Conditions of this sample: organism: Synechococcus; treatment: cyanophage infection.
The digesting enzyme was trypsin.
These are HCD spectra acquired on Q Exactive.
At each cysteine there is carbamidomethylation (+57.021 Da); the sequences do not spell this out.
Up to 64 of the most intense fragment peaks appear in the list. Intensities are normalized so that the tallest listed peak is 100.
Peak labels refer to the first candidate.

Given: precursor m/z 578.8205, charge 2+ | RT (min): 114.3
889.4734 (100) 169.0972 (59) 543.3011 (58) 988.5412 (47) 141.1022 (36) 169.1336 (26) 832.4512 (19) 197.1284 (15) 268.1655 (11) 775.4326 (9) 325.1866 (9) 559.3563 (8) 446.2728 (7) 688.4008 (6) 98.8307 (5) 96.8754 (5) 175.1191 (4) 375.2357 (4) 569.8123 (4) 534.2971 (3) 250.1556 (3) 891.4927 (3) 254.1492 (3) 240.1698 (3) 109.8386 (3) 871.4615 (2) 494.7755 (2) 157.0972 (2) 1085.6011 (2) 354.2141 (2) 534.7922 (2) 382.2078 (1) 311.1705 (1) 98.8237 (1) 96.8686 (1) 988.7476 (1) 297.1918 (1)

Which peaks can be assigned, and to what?
175.12 [y(1) +R] | 375.24 [y(3) +SL] | 446.27 [y(4) +A] | 559.36 [y(5) +L] | 688.40 [y(6) +E] | 775.43 [y(7) +S] | 832.45 [y(8) +G] | 889.47 [y(9) +G] | 988.54 [y(10) +V] | 494.78 [y(10)^2+] | 1085.60 [y(11) +P] | 543.30 [y(11)^2+] | 169.10 [b(2) +AP] | 268.17 [b(3) +V] | 325.19 [b(4) +G] | 382.21 [b(5) +G] | 871.46 [y(9)-H2O] | 534.30 [y(11)-H2O^2+] | 534.79 [y(11)-NH3^2+] | 250.16 [b(3)-H2O] | 141.10 [a(2)] | 240.17 [a(3)] | 297.19 [a(4)] | 354.21 [a(5)] | 569.81 [prec-H2O^2+] | 157.10 [int. VG] | 169.13 [int. PV-CO] | 197.13 [int. PV] | 254.15 [int. PVG] | 311.17 [int. PVGG]

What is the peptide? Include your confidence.
APVGGSELASLR (0.99)

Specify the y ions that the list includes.
y1, y3, y4, y5, y6, y7, y8, y9, y10 and y11.

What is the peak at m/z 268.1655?
At m/z 268.1655: b(3), corresponding to the first 3 residues (APV), charge 1+.

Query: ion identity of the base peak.
That peak, m/z 889.4734, is y(9): the last 9 residues (GGSELASLR), charge 1+.